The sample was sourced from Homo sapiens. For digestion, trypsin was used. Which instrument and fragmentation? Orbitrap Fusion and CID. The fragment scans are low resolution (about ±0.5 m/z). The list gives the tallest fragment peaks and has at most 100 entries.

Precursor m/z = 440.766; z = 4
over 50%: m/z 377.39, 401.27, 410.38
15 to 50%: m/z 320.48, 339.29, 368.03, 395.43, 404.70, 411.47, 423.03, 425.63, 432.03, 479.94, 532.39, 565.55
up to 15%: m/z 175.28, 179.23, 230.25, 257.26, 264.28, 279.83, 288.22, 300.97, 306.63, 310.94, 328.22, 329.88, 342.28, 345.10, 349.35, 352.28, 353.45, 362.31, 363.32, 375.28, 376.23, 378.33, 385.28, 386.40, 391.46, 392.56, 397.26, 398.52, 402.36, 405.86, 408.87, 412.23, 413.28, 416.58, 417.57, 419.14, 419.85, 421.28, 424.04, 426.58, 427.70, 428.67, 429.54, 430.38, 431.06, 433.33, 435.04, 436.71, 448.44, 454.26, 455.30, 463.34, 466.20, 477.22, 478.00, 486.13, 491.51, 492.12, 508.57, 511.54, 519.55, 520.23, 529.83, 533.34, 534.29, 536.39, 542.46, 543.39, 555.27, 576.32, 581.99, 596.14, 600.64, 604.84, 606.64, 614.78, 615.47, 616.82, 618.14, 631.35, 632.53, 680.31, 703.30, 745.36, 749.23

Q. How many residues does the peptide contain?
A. Residue count: 11.

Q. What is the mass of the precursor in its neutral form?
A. Applying (m/z − 1.00728) × 4 yields 1759.035 Da.

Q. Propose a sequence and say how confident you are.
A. (+229.16)-AK(+229.16)YHGNVMLLR
P(correct): 99%

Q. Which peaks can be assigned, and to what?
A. 288.22 -> y2, 401.27 -> y3, 532.39 -> y4, 631.35 -> y5, 745.36 -> y6, 479.94 -> b4++, 565.55 -> b6++, 377.39 -> b6+++, 410.38 -> b7+++, 402.36 -> y3 M+1, 533.34 -> y4 M+1, 632.53 -> y5 M+1